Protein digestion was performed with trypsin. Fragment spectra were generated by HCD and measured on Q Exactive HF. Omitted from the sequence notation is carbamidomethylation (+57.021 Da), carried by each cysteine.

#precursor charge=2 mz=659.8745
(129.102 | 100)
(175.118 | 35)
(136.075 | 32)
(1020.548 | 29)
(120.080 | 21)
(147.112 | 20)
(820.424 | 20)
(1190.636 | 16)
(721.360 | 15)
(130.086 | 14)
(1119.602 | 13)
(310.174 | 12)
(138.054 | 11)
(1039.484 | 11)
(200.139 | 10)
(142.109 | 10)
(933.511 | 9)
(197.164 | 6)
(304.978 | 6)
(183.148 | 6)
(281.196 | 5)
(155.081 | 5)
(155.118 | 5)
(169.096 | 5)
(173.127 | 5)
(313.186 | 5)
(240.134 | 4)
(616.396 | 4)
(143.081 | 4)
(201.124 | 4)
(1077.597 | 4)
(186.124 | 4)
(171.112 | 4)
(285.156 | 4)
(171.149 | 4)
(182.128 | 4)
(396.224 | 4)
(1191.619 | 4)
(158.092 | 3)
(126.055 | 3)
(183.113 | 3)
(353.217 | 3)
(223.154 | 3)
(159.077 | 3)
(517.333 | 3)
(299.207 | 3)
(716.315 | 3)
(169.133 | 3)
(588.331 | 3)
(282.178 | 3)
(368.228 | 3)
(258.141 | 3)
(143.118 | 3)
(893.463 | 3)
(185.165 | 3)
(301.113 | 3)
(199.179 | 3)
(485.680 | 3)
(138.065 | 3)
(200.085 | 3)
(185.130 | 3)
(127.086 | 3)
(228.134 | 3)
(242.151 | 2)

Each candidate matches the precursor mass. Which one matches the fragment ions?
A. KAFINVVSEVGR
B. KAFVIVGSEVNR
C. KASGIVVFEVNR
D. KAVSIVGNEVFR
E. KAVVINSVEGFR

D, sequence KAVSIVGNEVFR. The b and y ions that match come to 4 for A, 4 for B, 4 for C, 8 for D and 6 for E.

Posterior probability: 99%
What each peak is:
ion	m/z
Imm-F	120.080
y1-NH3	158.092
y1	175.118
b2-H2O	182.128
b2-NH3	183.113
b2	200.139
b3-H2O	281.196
b3-NH3	282.178
b3	299.207
int GNE	301.113
b4-H2O	368.228
y6	721.360
y7	820.424
y8	933.511
y9	1020.548
y10	1119.602